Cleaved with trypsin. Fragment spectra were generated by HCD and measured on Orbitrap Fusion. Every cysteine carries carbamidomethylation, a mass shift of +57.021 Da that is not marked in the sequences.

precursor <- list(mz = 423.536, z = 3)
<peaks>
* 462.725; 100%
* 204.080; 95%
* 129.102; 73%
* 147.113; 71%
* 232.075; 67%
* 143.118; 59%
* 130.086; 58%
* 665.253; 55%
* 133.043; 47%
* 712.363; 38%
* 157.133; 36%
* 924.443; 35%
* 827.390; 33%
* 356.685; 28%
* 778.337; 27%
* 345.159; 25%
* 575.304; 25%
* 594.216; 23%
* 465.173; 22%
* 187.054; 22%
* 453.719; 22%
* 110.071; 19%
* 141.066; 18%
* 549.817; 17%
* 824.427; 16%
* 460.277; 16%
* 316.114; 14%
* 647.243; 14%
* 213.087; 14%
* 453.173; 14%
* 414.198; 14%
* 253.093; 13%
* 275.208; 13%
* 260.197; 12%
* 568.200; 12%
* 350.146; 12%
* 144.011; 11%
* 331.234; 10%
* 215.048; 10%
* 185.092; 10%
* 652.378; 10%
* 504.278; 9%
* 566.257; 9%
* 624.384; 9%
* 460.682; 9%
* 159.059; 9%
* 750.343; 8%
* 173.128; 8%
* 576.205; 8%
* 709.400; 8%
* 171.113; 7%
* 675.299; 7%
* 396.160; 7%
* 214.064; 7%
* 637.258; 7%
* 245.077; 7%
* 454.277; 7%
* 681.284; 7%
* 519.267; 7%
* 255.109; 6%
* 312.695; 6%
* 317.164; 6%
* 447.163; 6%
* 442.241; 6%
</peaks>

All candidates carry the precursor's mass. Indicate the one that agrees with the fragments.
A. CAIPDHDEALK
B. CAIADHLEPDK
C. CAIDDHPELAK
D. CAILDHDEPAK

Answer: A

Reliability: almost certain, 99%
Peak assignments:
ion	m/z
imm. H	110.07
y1-18	129.10
y1-17	130.09
a1	133.04
y1	147.11
int. PD-28	185.09
a2	204.08
int. PD	213.09
b2-18	214.06
b2	232.08
int. DE	245.08
int. DH	253.09
y2	260.20
int. DEA	316.11
a3	317.16
y3	331.23
b3	345.16
int. PDH	350.15
y6^2+	356.69
b7-18^2+	396.16
y7^2+	414.20
int. HDEA	453.17
y8-18^2+	453.72
y4	460.28
b8-18^2+	460.68
y8^2+	462.73
int. PDHD	465.17
y9^2+	519.27
y5	575.30
int. PDHDE	594.22
int. PDHDEA	665.25
y6	712.36
y7	827.39
y8	924.44